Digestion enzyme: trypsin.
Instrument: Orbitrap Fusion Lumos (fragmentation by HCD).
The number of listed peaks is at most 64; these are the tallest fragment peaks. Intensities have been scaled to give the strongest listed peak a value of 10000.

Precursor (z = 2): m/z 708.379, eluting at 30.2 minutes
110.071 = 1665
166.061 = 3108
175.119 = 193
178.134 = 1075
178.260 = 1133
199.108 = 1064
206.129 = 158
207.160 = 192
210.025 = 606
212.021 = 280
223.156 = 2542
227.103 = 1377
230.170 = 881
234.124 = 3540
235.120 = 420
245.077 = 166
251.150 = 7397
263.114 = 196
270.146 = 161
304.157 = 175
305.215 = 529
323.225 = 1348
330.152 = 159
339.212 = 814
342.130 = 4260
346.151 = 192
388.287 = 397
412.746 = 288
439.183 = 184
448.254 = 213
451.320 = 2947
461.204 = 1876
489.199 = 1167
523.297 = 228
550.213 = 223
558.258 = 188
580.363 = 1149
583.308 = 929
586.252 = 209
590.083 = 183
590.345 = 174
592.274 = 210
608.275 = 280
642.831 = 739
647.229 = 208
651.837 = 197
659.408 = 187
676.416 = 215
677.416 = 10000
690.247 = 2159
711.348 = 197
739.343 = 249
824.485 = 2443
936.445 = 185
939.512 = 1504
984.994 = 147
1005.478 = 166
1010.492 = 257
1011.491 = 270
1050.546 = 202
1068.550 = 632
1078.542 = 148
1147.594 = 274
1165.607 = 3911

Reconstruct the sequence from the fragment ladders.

For precursor m/z 708.379 and charge 2+: neutral mass 1414.743 Da.

Here is the y series, read from the C-terminus and starting from water plus a proton (19.018):
y1 451.320: +432.302 = K(+304.21)
y2 580.363: +129.043 = E
y3 677.416: +97.053 = P
y4 824.485: +147.069 = F
y5 939.512: +115.027 = D
y6 1068.550: +129.038 = E
y7 1165.607: +97.057 = P
Whole peptide (MH+) minus the last y ion: 250.14 = a gap consistent with H + L/I

The b ions, taken from the N-terminus, build up from a proton (1.007):
b2 251.150: +250.143 = a gap consistent with H + L/I
b? 592.274: +341.124 = a stretch of undetermined residues
b? 739.343: +147.069 = F
The whole peptide (MH+ - H2O) lies 658.40 above the last b ion, matching a stretch of undetermined residues

These steps get as far as [250.143]PEDFPEK(tmtpro), leaving the gaps open.

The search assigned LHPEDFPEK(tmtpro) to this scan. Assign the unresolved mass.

Gap 250.143 -> LH (250.143)
The peptide's calculated mass is 1414.742 Da.

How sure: 99%
Peak labels: {"110.071": "imm H", "199.108": "internal PE-CO", "223.156": "a2", "227.103": "internal PE", "235.120": "internal HP", "245.077": "internal ED", "251.150": "b2", "305.215": "tag ion", "342.130": "internal PED", "412.746": "y4(2+)", "451.320": "y1", "489.199": "internal PEDF", "580.363": "y2", "583.308": "y7(2+)", "586.252": "internal PEDFP", "592.274": "b5", "642.831": "y8-H2O(2+)", "651.837": "y8(2+)", "659.408": "y3-H2O", "677.416": "y3", "711.348": "a6", "739.343": "b6", "824.485": "y4", "939.512": "y5", "1050.546": "y6-H2O", "1068.550": "y6", "1147.594": "y7-H2O", "1165.607": "y7"}